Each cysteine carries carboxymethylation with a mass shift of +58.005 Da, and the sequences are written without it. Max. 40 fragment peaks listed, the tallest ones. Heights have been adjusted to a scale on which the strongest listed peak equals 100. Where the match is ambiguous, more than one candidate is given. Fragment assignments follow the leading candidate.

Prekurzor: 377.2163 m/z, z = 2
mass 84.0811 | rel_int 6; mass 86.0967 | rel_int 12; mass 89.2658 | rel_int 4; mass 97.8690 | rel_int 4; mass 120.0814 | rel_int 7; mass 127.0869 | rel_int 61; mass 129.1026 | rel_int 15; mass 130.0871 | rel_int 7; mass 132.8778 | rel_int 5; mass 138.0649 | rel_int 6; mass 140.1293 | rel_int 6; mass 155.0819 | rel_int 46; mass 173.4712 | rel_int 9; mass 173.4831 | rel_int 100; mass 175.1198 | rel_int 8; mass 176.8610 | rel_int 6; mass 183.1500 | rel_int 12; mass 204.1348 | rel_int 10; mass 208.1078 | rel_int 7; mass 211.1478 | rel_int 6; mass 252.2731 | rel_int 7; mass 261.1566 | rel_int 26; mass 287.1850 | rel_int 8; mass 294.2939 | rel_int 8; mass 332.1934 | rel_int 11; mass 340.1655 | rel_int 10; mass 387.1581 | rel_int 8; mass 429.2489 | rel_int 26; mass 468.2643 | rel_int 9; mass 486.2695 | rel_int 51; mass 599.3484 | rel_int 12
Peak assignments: 204.1348 y2 | 261.1566 y3 | 332.1934 y4 | 429.2489 y5 | 486.2695 y6 | 599.3484 y7 | 155.0819 b2 | 129.1026 y1-H2O | 130.0871 y1-NH3 | 127.0869 a2 | 84.0811 imm. K-NH3 | 86.0967 imm. L/I
Possible peptides: {"GPIGPAGGK": 0.99}
Mods: none
Monoisotopic mass: 752.4181 Da
Backbone bonds with an ion: 6 of 8
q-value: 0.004
Neutral mass: 752.418 Da

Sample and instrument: The sample material stems from Mytilus edulis. Gel bands reduced with DTT, alkylated with iodoacetic acid, trypsin digested; nano-LC on Acclaim PepMap C18, 3 h 2-35% acetonitrile gradient; Orbitrap Fusion, MS1 120,000 resolution, HCD MS2 at top speed. The proteins underwent trypsin digestion. Instrument for these spectra: Orbitrap Fusion.